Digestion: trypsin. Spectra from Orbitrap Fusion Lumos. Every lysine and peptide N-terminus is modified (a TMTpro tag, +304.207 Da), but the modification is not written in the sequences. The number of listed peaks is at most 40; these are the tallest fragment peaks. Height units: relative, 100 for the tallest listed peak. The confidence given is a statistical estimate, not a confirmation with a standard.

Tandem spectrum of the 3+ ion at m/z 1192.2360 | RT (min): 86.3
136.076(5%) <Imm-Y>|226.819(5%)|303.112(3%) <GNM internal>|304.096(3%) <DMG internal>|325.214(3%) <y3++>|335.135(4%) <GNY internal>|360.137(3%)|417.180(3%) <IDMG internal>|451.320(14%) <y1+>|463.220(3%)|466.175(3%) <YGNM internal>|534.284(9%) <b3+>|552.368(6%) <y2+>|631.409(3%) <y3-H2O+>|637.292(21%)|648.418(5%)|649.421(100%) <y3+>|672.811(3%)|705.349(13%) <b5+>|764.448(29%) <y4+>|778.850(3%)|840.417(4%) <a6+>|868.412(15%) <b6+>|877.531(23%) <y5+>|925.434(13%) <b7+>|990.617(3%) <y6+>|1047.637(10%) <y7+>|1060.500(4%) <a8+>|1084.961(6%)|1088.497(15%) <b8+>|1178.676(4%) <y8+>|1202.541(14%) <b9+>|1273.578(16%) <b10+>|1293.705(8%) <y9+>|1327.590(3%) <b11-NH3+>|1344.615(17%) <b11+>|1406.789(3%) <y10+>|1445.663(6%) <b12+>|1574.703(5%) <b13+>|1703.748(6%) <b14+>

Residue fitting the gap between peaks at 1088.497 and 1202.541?
The interval measures 114.044 and matches asparagine (N), residue mass 114.043.

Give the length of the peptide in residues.
28 residues in total.

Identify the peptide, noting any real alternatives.
GGDGNYGYNAATEEYGNMIDMGILDPTK
Certainty: 0.99

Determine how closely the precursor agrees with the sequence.
Calculated m/z 1192.2369 implies an error of -0.8 ppm.